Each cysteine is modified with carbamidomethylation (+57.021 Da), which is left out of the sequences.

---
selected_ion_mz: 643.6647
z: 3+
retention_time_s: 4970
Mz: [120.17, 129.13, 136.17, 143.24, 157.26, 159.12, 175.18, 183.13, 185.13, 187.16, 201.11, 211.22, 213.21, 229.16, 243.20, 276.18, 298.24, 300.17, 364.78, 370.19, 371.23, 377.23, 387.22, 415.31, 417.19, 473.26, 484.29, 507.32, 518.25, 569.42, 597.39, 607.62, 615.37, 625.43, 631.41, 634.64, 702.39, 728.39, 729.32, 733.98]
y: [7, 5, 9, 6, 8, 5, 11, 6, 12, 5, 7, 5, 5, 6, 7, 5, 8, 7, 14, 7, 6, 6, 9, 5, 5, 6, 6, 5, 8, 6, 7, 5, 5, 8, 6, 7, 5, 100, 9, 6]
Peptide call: ALIEGIEASM[Oxidation]AVPLMPDR (confidence 99%)
Chemical formula: C83H141N21O27S2 | Monoisotopic mass: 1927.9747 Da | Error: -1.3 ppm | Intensity explained: 58% | Bonds covered: 9 of 17 | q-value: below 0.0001
Peak assignments: 157.26 a2+ or y1-H2O+, 175.18 y1+, 185.13 b2+, 298.24 b3+, 364.78 y6++, 370.19 y3-NH3+, 387.22 y3+, 484.29 b5+, 518.25 y4+, 569.42 a6+, 597.39 b6+, 631.41 y5+, 728.39 y6+, 729.32 y6+ 13C

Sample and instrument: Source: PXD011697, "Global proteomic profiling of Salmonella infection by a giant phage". Conditions of this sample: organism: Salmonella enterica serovar Typhimurium; material: cells; medium: M9CA medium with glucose. Proteins were subjected to digestion with trypsin. Measured on Orbitrap Fusion Lumos. Low-resolution MS/MS; allow 0.5 m/z on fragment masses.